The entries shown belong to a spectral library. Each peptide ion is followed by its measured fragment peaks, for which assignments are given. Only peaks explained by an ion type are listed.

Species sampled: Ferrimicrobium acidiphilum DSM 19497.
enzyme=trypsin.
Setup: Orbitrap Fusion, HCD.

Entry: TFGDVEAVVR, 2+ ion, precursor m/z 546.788
120.081 8 immonium F
175.119 5 y1
221.128 65 a2
249.124 13 b2
272.123 2 int GDV
274.187 2 y2
306.145 3 b3
320.125 3 int FGD
373.254 2 y3
421.171 3 b4
444.293 8 y4
537.778 4 precursor-H2O^2+
573.336 17 y5
672.405 17 y6
787.432 13 y7
826.449 2 y8-H2O
844.454 100 y8
991.521 5 y9
Reliability: 99%

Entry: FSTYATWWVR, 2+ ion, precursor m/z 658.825
120.081 42 immonium F
136.076 8 immonium Y
159.092 7 immonium W
175.120 7 y1
207.113 23 a2
217.097 12 b2-H2O
235.108 13 b2
318.146 38 b3-H2O
336.156 9 b3
460.268 18 y3
532.771 16 y8-H2O^2+
646.350 23 y4
747.396 58 y5
818.434 100 y6
981.499 66 y7
1082.542 54 y8
1169.579 33 y9
Reliability: 99%

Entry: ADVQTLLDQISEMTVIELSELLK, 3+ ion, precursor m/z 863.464
260.197 8 y2
414.199 11 b4
502.325 20 y4
515.243 12 b5
589.359 31 y5
610.323 21 b6-H2O
628.333 16 b6
702.439 27 y6
723.412 12 b7-H2O
741.419 23 b7
831.484 54 y7
944.570 100 y8
984.511 20 b9
1043.640 33 y9
1097.592 15 b10
1144.684 29 y10
1275.731 16 y11
1313.671 9 b12
1404.780 12 y12
1491.794 21 y13
Reliability: 99%

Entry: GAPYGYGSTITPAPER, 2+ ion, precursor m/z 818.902
136.074 3 immonium Y
175.118 5 y1
226.118 8 b3
233.127 25 int PY-CO
261.122 14 int PY
318.143 13 int PYG
401.212 14 y3
418.207 6 a5
446.203 9 b5
481.208 8 int PYGY
538.229 5 int PYGYG
569.303 57 y5
581.271 11 a6
609.267 10 b6
625.258 3 int PYGYGS
670.351 47 y6
706.341 7 y13^2+
745.865 11 y14-H2O^2+
754.872 93 y14^2+
783.434 21 y7
790.383 4 y15^2+
884.482 26 y8
971.515 26 y9
1028.537 100 y10
1050.483 4 b11-H2O
1191.598 50 y11
1230.601 3 y12-H2O
1248.621 98 y12
1411.682 27 y13
1508.721 7 y14
Reliability: 99%